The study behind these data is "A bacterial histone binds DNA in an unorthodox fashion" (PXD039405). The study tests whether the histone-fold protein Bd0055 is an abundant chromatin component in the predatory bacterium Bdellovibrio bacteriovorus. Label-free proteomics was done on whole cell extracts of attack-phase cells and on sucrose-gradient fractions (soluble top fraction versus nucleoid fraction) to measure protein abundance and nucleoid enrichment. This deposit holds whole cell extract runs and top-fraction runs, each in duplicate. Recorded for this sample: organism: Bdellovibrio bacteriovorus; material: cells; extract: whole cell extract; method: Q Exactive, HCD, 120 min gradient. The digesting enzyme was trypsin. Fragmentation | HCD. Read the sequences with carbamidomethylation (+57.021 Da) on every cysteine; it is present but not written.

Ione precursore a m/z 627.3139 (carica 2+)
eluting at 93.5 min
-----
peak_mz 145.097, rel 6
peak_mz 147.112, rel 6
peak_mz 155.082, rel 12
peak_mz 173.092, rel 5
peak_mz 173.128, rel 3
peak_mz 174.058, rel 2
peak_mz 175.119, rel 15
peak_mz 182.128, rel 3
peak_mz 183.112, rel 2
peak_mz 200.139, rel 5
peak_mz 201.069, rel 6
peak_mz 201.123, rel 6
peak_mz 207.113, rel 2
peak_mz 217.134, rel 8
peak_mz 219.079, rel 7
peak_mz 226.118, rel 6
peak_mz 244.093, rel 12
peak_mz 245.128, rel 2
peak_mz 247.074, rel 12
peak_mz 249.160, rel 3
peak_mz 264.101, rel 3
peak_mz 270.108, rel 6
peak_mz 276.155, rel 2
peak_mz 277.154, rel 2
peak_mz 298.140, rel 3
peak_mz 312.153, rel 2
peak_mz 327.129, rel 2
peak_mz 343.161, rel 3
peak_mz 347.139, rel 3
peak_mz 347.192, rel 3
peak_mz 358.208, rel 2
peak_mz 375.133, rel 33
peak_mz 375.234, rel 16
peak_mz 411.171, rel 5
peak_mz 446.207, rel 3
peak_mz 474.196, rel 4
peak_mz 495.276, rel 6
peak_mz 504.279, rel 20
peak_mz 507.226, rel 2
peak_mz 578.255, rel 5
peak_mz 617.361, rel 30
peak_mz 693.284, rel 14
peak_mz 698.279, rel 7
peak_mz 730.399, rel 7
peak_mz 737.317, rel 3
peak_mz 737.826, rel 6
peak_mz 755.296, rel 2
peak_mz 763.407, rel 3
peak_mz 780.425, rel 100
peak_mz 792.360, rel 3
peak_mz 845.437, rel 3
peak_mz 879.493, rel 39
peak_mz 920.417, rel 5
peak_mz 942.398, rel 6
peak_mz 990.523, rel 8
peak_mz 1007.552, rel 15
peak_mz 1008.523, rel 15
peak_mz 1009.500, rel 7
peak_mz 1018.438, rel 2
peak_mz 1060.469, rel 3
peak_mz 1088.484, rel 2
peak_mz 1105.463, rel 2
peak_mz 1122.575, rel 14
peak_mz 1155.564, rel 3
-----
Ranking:
1) MDQVYIESIR: firm
Mods: none
Molecular formula: C54H88N14O18S
Precursor error: +0.9 ppm
Bonds covered: 8 of 9
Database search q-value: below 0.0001
Measured neutral mass: 1252.613 Da
Labelled peaks: 175.119 = y(1)+, 375.234 = y(3)+, 504.279 = y(4)+, 617.361 = y(5)+, 780.425 = y(6)+, 879.493 = y(7)+, 1007.552 = y(8)+, 1122.575 = y(9)+, 247.074 = b(2)+, 375.133 = b(3)+, 474.196 = b(4)+, 358.208 = y(3)-NH3+, 990.523 = y(8)-NH3+, 495.276 = y(8)-H2O++, 219.079 = a(2)+, 347.139 = a(3)+, 446.207 = a(4)+, 173.128 = int. SI-CO, 183.112 = int. SI-H2O, 201.123 = int. SI, 244.093 = int. DQ, 249.160 = int. YI-CO, 277.154 = int. YI, 343.161 = int. DQV